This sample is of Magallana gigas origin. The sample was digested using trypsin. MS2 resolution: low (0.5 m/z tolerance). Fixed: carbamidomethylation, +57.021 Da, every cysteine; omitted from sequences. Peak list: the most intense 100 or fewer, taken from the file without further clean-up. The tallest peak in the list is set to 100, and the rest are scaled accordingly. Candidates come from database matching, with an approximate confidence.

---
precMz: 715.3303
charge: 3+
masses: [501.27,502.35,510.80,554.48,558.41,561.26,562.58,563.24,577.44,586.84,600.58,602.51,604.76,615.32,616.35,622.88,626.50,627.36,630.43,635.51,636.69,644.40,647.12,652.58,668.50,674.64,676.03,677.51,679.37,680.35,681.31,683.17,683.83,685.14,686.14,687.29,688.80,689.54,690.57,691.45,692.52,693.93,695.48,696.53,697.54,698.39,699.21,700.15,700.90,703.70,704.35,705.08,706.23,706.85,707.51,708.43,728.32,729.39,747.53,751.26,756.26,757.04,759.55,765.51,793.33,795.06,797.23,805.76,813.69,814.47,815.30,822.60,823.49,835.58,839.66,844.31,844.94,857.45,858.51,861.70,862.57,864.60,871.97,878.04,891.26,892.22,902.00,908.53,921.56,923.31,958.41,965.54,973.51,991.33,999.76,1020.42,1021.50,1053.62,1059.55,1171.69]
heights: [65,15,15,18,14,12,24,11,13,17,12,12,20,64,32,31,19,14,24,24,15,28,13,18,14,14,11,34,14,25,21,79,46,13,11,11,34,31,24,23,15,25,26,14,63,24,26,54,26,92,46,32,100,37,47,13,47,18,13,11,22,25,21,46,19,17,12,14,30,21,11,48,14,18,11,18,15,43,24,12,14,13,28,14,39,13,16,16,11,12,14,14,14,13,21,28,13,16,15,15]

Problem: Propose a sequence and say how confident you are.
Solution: SKDETFSQNSYELNPQEK
ID confidence: confident
Runners-up: -

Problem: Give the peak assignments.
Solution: 501.27 (y4), 615.32 (y5), 728.32 (y6), 857.45 (y7), 1020.42 (y8), 561.26 (b5), 923.31 (b8), 644.40 (b11^2), 765.51 (b13^2), 822.60 (b14^2), 502.35 (y4 M+1), 616.35 (y5 M+1), 729.39 (y6 M+1), 858.51 (y7 M+1), 1021.50 (y8 M+1)

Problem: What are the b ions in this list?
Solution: b5, b8, b11, b13 and b14.